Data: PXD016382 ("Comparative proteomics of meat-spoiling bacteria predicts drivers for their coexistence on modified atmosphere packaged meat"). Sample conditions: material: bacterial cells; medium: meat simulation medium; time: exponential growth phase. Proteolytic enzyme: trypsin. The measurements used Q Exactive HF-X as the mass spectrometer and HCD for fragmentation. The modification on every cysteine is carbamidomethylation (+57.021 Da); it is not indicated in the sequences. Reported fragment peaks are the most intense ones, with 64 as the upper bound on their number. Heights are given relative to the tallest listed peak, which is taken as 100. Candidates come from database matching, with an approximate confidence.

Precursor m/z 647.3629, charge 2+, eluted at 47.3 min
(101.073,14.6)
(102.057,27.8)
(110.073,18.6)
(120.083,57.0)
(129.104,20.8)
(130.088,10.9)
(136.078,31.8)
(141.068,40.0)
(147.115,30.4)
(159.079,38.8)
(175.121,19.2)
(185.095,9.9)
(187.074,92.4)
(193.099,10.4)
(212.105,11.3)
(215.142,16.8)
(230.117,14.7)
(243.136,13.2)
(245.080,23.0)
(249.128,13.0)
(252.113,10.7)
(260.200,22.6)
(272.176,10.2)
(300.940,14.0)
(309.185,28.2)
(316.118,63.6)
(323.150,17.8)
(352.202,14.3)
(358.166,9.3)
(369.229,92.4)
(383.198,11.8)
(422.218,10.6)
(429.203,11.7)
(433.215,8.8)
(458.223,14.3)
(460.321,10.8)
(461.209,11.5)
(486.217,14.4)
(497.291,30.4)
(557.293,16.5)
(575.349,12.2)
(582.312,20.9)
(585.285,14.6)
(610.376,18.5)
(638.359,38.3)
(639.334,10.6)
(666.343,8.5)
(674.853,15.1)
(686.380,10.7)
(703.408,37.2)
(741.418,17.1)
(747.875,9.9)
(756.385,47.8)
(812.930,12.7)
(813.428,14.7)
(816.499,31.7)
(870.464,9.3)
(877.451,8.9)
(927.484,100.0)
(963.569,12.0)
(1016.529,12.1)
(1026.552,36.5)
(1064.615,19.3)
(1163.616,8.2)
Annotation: {"imm(F)": 120.083, "prec-H2O++": 638.359, "y6": 703.408, "y7": 816.499, "y1": 147.115, "y2": 260.200, "y1-H2O": 129.104, "y9": 1064.615, "b2": 230.117, "a1": 101.073, "y5": 575.349, "b9-H2O": 1016.529, "y8": 963.569, "b4-NH3": 461.209, "b2-H2O": 212.105, "y1-NH3": 130.088, "y4": 460.321, "y6-NH3": 686.380}
Top hit: QTTFIQDTVIK, secure
Molecular formula: C58H96N14O19; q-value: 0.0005; Protein match: NAD(P)/FAD-dependent oxidoreductase (RAK27_00695, A0AAW9K4A7); Organism: Carnobacterium maltaromaticum
Probably co-isolated: ADELYANHVGEMLQPPR, 3+, precursor 647.33. Ions: y1 175.121, b2 187.074, y2 272.176, b3 316.118, y3 369.229, b4 429.203, y4 497.291, y5 610.376, y6 741.418, y7 870.464, y8 927.484, y9 1026.552, y10 1163.616